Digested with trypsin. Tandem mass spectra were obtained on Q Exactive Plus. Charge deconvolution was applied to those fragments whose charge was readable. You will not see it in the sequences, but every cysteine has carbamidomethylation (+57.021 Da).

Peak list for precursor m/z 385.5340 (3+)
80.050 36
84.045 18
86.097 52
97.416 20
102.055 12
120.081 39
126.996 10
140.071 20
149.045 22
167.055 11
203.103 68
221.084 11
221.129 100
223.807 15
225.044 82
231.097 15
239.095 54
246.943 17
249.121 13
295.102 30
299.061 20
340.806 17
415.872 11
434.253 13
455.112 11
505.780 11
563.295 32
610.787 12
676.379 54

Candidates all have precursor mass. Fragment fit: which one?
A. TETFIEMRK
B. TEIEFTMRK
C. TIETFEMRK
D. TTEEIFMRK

Candidate A. Matched b and y ions by option: 4 for A, 2 for B, 2 for C and 2 for D.

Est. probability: 99%
Fragment matches: 434.253: y3; 563.295: y4; 676.379: y5; 231.097: b2; 203.103: a2; 84.045: imm. E-H2O; 86.097: imm. L/I; 102.055: imm. E; 120.081: imm. F